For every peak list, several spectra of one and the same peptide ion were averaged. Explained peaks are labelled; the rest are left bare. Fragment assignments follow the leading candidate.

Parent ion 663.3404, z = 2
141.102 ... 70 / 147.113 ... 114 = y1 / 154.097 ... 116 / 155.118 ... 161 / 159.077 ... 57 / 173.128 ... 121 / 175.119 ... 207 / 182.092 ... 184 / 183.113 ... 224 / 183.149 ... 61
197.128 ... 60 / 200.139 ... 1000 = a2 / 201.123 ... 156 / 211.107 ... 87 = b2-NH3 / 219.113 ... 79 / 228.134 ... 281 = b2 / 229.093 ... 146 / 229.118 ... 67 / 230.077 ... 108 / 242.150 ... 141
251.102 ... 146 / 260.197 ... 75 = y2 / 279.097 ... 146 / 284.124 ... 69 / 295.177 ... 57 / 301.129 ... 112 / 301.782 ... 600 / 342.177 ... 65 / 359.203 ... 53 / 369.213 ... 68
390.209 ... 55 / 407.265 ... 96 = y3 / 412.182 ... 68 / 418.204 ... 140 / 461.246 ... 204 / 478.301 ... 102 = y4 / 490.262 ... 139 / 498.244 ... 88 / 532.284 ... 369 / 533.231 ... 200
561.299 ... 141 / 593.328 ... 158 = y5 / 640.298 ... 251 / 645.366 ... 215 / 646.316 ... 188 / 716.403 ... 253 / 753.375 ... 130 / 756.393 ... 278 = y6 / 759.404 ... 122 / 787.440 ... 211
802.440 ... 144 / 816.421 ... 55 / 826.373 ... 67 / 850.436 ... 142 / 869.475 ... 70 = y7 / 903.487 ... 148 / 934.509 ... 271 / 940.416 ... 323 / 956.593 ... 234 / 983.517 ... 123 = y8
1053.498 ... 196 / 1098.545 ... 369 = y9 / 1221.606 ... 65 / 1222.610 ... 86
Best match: NLDNLYDAFLK
Match confidence: very high
Elemental formula: C61H92N14O19 | Calculated monoisotopic mass: 1324.6663 Da | Bond coverage: 9 of 10 | Taxon: Escherichia coli | Order not shown by the fragments: N1-L2

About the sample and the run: Sample: Escherichia coli. How were the ions fragmented? By HCD.